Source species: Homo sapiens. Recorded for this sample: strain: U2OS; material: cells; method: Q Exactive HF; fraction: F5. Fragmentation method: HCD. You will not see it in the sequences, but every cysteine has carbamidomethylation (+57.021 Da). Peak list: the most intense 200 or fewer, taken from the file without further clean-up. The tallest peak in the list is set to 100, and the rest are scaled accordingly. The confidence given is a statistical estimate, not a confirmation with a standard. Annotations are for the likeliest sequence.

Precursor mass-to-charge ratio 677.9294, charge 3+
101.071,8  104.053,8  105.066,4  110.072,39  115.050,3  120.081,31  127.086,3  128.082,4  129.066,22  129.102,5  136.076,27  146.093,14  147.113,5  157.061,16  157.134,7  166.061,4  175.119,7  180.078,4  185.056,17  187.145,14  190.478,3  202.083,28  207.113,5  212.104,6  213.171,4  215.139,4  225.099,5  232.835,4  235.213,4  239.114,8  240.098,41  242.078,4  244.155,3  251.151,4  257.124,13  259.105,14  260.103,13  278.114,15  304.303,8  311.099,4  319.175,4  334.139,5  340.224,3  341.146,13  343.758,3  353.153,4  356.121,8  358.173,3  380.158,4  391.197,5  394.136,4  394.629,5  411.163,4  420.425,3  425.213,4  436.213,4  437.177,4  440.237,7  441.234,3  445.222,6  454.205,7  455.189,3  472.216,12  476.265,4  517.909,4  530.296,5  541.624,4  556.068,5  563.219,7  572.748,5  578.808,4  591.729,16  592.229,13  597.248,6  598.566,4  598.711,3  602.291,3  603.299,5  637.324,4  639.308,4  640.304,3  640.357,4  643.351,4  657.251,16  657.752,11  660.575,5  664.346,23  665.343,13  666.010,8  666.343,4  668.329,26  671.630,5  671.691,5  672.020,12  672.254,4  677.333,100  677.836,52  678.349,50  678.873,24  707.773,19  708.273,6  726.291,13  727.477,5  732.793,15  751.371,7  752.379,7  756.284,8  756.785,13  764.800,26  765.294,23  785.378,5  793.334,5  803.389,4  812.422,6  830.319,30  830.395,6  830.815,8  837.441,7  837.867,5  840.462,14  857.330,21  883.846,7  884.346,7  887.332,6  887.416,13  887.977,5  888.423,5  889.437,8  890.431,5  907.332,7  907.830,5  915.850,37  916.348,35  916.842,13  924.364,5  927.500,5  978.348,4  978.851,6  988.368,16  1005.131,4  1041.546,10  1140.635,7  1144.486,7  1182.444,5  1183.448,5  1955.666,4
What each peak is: 104.053 is imm(M) | 110.072 is imm(H) | 175.119 is y1 | 185.056 is b2-NH3 | 202.083 is b2 | 225.099 is y4-NH3^2+ | 242.078 is b3-NH3 | 259.105 is b3 | 319.175 is y3 | 356.121 is b4-NH3 | 563.219 is y9^2+ | 591.729 is y10^2+ | 592.229 is y10^2+ M+1 | 597.248 is y5 | 657.251 is y11^2+ | 657.752 is y11^2+ M+1 | 672.254 is precursor-NH3^3+ | 707.773 is y12^2+ | 708.273 is y12^2+ M+1 | 726.291 is y6 | 732.793 is y13-CH4SO^2+ | 756.284 is y13-NH3^2+ | 756.785 is y13-NH3^2+ M+1 | 764.800 is y13^2+ | 793.334 is y7-CH4SO | 830.319 is y14^2+ | 830.815 is y14^2+ M+1 | 857.330 is y7 | 883.846 is y16-CH4SO^2+ | 884.346 is y16-CH4SO^2+ M+1 | 887.332 is y15^2+ | 907.332 is b9 | 915.850 is y16^2+ | 916.348 is y16^2+ M+1 | 916.842 is y16^2+ M+2 | 988.368 is y8 | 1182.444 is y10 | 1183.448 is y10 M+1
Leading candidate: SNGNMNTMGHMMEMM(ox)GSR (confidence 50%) / SNGNMNTMGHMMEM(ox)MGSR (confidence 45%)
From protein: Cyclic AMP-responsive element-binding protein 5 (CREB5, Q02930)
Position in protein: 248-265
Taxon: Homo sapiens